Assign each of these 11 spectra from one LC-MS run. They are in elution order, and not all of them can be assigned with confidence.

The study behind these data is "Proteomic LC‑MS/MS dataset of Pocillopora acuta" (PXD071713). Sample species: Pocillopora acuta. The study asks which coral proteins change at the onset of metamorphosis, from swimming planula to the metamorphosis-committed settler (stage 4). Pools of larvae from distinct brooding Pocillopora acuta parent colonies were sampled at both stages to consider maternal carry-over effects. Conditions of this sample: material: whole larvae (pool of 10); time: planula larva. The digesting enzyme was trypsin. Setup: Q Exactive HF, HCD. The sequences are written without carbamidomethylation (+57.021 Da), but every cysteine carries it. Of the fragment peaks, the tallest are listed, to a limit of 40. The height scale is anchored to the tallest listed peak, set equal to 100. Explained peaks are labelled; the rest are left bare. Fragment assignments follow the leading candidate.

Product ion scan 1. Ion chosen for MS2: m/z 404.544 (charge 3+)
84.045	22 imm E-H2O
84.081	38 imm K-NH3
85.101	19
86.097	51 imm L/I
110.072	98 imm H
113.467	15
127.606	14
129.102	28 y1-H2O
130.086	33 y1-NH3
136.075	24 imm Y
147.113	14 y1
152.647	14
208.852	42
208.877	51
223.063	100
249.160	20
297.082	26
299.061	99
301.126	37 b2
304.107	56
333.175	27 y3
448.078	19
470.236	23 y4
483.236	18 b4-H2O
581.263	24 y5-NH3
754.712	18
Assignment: HYISLQHGEK
Match confidence: 0.90
Precursor neutral mass: 1210.610 Da

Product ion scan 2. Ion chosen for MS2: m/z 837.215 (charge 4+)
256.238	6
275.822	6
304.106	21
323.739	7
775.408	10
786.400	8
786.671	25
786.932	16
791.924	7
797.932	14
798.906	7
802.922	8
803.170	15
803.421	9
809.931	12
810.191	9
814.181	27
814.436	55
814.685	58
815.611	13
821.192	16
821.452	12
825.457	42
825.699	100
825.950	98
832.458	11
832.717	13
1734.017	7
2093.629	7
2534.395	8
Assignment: unidentified
Precursor neutral mass: 3344.831 Da

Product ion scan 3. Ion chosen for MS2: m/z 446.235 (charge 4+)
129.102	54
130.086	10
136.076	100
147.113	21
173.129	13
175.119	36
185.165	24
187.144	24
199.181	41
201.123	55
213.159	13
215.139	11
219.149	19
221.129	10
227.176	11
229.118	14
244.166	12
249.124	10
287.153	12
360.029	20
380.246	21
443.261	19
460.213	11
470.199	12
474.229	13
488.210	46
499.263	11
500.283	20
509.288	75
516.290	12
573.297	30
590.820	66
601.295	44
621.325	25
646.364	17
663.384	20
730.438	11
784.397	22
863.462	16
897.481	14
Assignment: none found
Precursor neutral mass: 1780.911 Da

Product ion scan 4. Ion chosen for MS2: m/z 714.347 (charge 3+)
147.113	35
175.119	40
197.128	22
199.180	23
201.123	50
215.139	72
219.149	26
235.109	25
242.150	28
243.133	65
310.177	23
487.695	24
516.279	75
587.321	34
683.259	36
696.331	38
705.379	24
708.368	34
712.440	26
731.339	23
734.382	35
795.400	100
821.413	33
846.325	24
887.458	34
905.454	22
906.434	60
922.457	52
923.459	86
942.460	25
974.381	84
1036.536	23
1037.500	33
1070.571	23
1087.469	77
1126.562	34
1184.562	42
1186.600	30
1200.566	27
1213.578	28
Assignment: none found
Precursor neutral mass: 2140.019 Da
Some peaks fit a peptide that may have been co-isolated: LEFDTSFAPNTGK/2 at m/z 713.85, with 147.113 y1, 243.133 b2, 516.279 y5, 734.382 y7, 821.413 y8, 922.457 y9, 1184.562 y11

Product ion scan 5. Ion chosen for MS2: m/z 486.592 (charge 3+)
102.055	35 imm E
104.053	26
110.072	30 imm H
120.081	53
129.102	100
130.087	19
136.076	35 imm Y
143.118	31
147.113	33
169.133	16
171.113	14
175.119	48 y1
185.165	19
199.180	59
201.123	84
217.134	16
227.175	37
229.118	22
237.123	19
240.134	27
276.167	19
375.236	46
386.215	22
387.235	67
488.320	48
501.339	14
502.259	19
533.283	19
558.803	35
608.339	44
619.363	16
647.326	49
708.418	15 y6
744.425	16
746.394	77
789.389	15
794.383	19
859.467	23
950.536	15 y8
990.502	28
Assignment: SGVTYELVSHIPR
Match confidence: 0.35
Alternative assignments: TVFISNYVQVMR via the M+1 peak (confidence 0.05); other (confidence 0.60)
Precursor neutral mass: 1456.754 Da

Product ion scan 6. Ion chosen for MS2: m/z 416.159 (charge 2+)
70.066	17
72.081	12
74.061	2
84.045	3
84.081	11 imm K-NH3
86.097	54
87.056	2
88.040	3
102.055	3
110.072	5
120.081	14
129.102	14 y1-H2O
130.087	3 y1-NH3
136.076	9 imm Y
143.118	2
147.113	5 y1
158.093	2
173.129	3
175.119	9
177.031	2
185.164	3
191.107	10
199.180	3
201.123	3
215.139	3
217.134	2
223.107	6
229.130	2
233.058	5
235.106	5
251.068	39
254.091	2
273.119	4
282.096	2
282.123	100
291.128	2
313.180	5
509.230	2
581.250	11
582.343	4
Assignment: SCGYCGK
Match confidence: 0.25
Alternative assignments: other (confidence 0.75)
Precursor neutral mass: 830.303 Da

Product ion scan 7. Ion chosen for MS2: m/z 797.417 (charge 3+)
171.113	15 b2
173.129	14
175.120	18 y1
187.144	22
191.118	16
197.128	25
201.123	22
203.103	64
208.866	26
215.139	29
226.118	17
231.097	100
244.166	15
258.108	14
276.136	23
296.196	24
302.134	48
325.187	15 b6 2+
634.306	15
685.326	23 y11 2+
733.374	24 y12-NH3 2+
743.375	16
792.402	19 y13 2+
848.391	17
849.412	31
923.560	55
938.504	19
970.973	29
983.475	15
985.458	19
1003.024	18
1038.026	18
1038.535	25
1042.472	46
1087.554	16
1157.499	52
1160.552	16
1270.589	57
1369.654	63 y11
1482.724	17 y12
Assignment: AVIVHEGTTISSGHYVCYLKR
Match confidence: 0.70
Alternative assignments: other (confidence 0.30)
Precursor neutral mass: 2389.229 Da

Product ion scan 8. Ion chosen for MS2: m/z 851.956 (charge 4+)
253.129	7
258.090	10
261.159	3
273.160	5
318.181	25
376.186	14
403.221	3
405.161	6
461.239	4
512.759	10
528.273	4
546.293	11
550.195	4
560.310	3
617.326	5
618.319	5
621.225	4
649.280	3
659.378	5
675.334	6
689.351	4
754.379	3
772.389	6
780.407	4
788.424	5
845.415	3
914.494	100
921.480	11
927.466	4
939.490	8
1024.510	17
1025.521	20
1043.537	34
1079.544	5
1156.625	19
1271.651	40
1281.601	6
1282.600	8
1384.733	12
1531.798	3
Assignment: no confident match
Precursor neutral mass: 3403.795 Da
Some peaks fit a peptide that may have been co-isolated: AVFIDLEPTVVDEVR/2 at m/z 851.46, with 318.181 b3, 546.293 b5, 617.326 y5, 659.378 b6, 788.424 b7, 914.494 y8, 1043.537 y9, 1156.625 y10, 1271.651 y11, 1384.733 y12, 1531.798 y13

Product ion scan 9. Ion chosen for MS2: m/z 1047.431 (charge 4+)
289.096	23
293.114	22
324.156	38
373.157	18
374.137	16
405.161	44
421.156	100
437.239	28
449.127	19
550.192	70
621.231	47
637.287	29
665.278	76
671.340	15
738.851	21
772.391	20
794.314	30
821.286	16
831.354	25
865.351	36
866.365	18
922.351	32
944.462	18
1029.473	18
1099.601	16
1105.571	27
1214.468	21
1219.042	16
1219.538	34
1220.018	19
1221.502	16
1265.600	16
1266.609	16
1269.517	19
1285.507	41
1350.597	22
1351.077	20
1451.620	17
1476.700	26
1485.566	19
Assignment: unknown
Precursor neutral mass: 4185.695 Da

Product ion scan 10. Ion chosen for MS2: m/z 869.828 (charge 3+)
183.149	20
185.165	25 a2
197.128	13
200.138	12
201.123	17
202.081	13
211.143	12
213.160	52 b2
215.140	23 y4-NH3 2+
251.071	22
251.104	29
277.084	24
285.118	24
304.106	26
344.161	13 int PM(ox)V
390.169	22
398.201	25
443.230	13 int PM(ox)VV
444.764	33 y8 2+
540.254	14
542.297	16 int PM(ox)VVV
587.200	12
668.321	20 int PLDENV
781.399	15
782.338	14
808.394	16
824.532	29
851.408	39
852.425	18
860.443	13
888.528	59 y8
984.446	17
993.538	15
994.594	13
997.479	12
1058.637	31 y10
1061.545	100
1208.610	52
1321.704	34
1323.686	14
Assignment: VLLPLDENVLTDNLGLPM(ox)VVVVTK
Match confidence: 0.60
Alternative assignments: other (confidence 0.40)
Precursor neutral mass: 2606.462 Da
Likely also present: NSTILFPLPVDFMSR/2 at m/z 868.96, with 202.081 b2, 851.408 y7, 1061.545 y9, 1208.610 y10, 1321.704 y11

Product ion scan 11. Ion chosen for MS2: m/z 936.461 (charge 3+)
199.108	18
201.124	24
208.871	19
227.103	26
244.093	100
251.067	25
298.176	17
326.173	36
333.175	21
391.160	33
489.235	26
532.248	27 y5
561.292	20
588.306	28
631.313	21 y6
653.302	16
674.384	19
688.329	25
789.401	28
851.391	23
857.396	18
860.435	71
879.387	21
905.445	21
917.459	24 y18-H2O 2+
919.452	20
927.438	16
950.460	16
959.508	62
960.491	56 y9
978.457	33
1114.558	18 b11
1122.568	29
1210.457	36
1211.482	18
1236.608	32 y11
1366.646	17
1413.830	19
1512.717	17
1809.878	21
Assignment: GQVILDLGCGTGELSAYLSELVGQDGR
Match confidence: 0.60
Alternative assignments: KTTSLEEAVTKLADSTGAQNMPSNEGK (confidence 0.15); other (confidence 0.25)
Precursor neutral mass: 2806.361 Da